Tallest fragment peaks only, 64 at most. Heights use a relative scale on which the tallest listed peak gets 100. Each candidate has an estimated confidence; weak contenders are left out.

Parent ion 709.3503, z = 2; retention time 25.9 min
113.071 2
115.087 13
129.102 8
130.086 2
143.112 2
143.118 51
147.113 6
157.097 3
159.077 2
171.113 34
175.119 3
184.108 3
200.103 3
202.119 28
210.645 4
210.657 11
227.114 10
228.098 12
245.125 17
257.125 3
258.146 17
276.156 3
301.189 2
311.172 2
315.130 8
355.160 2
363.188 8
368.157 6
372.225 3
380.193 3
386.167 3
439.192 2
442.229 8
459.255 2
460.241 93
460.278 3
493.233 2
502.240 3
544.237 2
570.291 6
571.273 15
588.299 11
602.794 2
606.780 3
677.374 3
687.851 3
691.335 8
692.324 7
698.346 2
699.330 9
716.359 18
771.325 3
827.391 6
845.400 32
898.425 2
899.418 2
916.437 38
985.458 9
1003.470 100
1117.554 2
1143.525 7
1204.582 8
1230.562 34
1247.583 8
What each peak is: 147.113 y1, 276.156 y2, 363.188 y3, 460.241 y4, 588.299 y5, 716.359 y6, 845.400 y7, 916.437 y8, 1003.470 y9, 502.240 y9++, 1247.583 y11, 171.113 b2, 258.146 b3, 129.102 y1-H2O, 130.086 y1-NH3, 442.229 y4-H2O, 570.291 y5-H2O, 571.273 y5-NH3, 698.346 y6-H2O, 699.330 y6-NH3, 827.391 y7-H2O, 898.425 y8-H2O, 899.418 y8-NH3, 985.458 y9-H2O, 493.233 y9-H2O++, 1143.525 y10-NH3, 1230.562 y11-NH3, 143.118 a2, 159.077 int. SA, 227.114 int. SR(+0.98)-H2O, 245.125 int. SR(+0.98), 257.125 int. QQ, 368.157 int. EQQ-H2O, 386.167 int. EQQ
Suggested sequence: AVSR(+0.98)SAEQQPSEK, probability 0.99
Molecular formula: C57H96N18O24
Monoisotopic mass: 1416.6845 Da
Precursor error: +1.1 ppm
Bonds covered: 11 of 12
From protein: Calpastatin (CAST, P20810)
Protein positions: 83-95
Neutral mass: 1416.686 Da
Stretches of unproven order: A1-V2

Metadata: Sample species: Homo sapiens. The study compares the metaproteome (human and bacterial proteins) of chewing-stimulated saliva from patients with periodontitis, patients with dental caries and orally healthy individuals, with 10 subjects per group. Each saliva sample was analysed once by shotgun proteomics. Sample conditions: material: stimulated saliva; extract: LysC and trypsin digest; method: nano-LC C18 reversed phase, Q Exactive HF, top12 DDA HCD. The protease used was trypsin. Fragmentation technique: HCD.